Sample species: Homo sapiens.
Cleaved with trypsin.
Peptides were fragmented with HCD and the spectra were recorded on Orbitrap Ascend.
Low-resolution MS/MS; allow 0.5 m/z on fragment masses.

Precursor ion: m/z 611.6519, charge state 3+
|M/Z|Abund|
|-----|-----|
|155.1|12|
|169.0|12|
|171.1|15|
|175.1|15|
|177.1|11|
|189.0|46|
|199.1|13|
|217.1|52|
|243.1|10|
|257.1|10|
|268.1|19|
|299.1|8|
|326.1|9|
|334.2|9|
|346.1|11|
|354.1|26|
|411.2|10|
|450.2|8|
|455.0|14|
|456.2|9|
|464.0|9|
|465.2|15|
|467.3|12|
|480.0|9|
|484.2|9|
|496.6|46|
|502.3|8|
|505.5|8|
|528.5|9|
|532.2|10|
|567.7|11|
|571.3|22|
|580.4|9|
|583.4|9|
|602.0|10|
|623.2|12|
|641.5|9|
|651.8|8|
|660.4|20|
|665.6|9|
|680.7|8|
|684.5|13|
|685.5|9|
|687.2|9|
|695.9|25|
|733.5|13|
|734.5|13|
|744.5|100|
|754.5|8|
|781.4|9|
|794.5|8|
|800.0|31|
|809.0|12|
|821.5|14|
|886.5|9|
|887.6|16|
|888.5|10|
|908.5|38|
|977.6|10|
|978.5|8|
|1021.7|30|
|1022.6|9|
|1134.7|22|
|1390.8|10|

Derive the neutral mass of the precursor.
1831.934 Da, which is the difference m/z − 1.00728 multiplied by 3.

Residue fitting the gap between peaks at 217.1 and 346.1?
A residue mass of 129.0, that of glutamate (E), matches the observed gap of 129.0.

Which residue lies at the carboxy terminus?
Lysine [K].

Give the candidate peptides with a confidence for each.
- SEEPAGQILSHLSSELK[Label:13C(6)15N(2)]: 0.99

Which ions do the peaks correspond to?
744.5	y14^2+
217.1	b2
496.6	y14^3+
189.0	a2
908.5	y8
800.0	y15-18^2+
1021.7	y9
695.9	y13^2+
571.3	y5
1134.7	y10
660.4	y12^2+
455.0	y8^2+
821.5	y7
684.5	y6
199.1	b2-18 or y3^2+
809.0	y15^2+
467.3	y4-17
155.1	y1
346.1	b3
1390.8	y13
484.2	y4
1022.6	y9 M+1